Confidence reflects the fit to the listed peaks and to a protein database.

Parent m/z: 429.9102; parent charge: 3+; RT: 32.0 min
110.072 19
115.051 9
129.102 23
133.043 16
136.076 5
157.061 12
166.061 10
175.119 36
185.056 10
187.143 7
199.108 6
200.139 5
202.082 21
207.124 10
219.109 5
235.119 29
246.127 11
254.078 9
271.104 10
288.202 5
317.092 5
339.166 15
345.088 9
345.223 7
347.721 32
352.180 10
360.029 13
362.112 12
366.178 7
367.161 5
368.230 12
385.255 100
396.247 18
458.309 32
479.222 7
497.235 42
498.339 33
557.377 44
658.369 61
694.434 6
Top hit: [Gln->pyro-Glu]-QAAKDPHVLAVR
Est. probability: 0.99
PTMs: cyclisation to pyroglutamate on the N-terminus
Chemical formula: C57H94N18O16
Calculated mass: 1286.7095 Da
Precursor mass error: -0.6 ppm
Explained intensity: 34%
Bond coverage: 6 of 11
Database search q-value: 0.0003
Measured neutral mass: 1286.709 Da
Peaks accounted for: 110.072 imm H, 175.119 y1+, 345.223 y3+, 347.721 y6++, 366.178 b7++, 396.247 y7++, 458.309 y4+, 479.222 b5-H2O+, 497.235 b5+, 557.377 y5+, 694.434 y6+

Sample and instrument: The digesting enzyme was trypsin.